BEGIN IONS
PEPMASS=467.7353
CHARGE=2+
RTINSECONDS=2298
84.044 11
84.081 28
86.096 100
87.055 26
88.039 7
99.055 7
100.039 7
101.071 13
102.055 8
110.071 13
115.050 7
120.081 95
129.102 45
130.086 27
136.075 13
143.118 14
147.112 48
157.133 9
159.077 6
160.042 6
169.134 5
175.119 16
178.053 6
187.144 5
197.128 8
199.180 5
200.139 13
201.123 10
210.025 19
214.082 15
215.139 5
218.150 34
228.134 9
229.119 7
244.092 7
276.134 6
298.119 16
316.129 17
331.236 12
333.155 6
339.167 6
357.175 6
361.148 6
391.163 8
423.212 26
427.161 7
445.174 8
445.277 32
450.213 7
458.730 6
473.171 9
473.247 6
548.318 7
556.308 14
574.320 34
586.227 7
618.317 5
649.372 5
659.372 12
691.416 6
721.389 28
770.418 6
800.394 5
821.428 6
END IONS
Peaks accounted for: 84.044 imm E-H2O, 84.081 imm K-NH3, 86.096 imm L/I, 87.055 imm N, 100.039 b1, 102.055 imm E, 120.081 imm F, 129.102 y1-H2O, 130.086 y1-NH3, 147.112 y1, 200.139 y2-H2O, 201.123 y2-NH3, 214.082 b2, 218.150 y2, 228.134 internal-NL, 244.092 internal-EN, 331.236 y3, 333.155 a3, 339.167 internal-ENL-H2O, 357.175 internal-ENL, 361.148 b3, 391.163 internal-NFE, 445.277 y4, 458.730 precursor-H2O^2, 473.171 b4-NH3, 556.308 y5-H2O, 574.320 y5, 586.227 b5-H2O, 721.389 y6
Call: (fo)-ANFENLAK, fairly confident, 90%
Formula: C41H63N11O14
Calculated mass: 933.4556 Da
Precursor error: +0.5 ppm
Bonds covered: 7 of 7
Protein: Src substrate cortactin (Cttn, Q60598)
Species: Mus musculus
Observed mass: 933.456 Da

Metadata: The biological source of the sample is Mus musculus. Sample conditions: material: keratinocytes; genotype: Cre-inducible TurboID-MAP3K1 transgenic. The protease used was trypsin. Instrument: Orbitrap Eclipse; fragmentation: HCD.